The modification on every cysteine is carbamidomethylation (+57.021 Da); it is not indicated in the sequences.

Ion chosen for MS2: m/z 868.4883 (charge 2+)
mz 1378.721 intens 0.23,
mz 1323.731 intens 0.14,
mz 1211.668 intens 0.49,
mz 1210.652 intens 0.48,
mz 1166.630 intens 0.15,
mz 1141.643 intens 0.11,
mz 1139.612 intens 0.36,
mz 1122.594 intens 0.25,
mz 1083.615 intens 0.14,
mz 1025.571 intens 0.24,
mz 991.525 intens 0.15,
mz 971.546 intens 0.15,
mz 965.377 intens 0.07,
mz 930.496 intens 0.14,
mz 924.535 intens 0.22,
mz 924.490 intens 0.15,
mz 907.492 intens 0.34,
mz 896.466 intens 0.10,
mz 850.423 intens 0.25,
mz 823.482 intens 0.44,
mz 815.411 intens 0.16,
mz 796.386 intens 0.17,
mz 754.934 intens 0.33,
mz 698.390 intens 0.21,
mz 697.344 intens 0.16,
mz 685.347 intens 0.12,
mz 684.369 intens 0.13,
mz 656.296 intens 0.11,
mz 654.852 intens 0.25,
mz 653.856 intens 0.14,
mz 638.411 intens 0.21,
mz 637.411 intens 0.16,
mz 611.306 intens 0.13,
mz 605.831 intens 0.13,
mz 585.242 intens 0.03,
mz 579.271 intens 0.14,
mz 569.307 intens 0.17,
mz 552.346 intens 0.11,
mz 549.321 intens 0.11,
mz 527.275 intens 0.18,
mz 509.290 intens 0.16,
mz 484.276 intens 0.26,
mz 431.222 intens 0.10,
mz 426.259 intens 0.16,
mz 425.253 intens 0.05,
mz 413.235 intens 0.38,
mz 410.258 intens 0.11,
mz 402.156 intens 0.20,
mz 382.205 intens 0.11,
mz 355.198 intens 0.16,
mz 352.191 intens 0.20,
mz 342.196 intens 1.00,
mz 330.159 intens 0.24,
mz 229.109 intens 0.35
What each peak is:
m/z 637.411: y5+
m/z 823.482: y7+
m/z 924.535: y8+
m/z 1025.571: y9+
m/z 1139.612: y10+
m/z 1210.652: y11+
m/z 605.831: y11++
m/z 1323.731: y12+
m/z 342.196: b3+
m/z 413.235: b4+
m/z 907.492: y8-NH3+
m/z 1122.594: y10-NH3+
m/z 653.856: y12-NH3++
m/z 896.466: b9-NH3+
Putative IDs:
1) DLIALANTTGEVLLHR (very strong)
Modifications: none; Theoretical neutral mass: 1734.9628 Da; Mass error: -0.5 ppm; From protein: Anaphase-promoting complex subunit 4 (Anapc4, Q91W96)

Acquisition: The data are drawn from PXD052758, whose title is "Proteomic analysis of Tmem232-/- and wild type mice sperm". Taxonomy: Mus musculus. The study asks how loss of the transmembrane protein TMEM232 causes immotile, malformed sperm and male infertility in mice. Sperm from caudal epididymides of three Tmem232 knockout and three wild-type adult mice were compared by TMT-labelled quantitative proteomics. Sample conditions: material: sperm from caudal epididymis; time: 8 weeks old; multiplexed genotypes: Tmem232 knockout and wild type. Enzymatic digestion was performed using trypsin. The spectra were recorded on timsTOF Pro. Multiply charged fragments may be listed at their singly charged m/z, since the data were charge-deconvoluted.